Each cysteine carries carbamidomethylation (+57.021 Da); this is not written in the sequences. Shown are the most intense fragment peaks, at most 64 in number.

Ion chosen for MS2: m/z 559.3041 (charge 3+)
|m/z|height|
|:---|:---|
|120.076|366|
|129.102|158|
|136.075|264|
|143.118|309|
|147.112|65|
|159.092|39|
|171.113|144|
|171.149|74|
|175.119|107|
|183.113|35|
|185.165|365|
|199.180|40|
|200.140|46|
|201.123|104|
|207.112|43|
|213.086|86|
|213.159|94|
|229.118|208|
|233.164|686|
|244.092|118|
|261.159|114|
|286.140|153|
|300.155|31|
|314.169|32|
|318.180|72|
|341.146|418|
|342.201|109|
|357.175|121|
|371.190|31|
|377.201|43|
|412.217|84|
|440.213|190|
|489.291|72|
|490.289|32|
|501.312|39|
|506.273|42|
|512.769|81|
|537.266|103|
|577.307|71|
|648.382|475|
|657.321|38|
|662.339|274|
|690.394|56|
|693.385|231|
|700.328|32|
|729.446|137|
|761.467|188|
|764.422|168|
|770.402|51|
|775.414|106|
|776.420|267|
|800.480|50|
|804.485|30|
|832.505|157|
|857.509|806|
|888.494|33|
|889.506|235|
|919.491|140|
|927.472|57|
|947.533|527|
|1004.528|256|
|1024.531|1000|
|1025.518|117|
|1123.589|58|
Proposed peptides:
- LVPDQVPYAGFWKR (confidence 99%)
PTMs: none
Formula: C81H118N20O19
Calculated mass: 1674.8882 Da
Error: +1.3 ppm
Share of listed intensity explained: 31%
Taxon: Sordaria macrospora
Measured neutral mass: 1674.890 Da
Order not fixed by the main ion series: L1-V2, P3-Q5, G10-F11, W12-K13
Marked peaks:
  136.075 imm(Y)
  159.092 imm(W)
  175.119 y1
  185.165 a2
  213.159 b2
  341.146 internal PDQ
  440.213 internal VPDQ
  489.291 y3
  512.769 y8++
  537.266 internal PDQVP
  693.385 y5
  700.328 internal PDQVPY
  764.422 y6
  927.472 y7
  1024.531 y8
  1123.589 y9
Looks chimeric with: AVDAIFQVVR [z=2] - b2 171.113, b3 286.140, b4 357.175, y4 501.312, y5 648.382, y6 761.467, y7 832.505

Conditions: Material from Sordaria macrospora was analysed. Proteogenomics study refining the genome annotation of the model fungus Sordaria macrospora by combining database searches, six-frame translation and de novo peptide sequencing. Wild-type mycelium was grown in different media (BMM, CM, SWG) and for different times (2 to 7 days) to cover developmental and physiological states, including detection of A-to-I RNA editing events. Enzyme used for proteolysis: trypsin.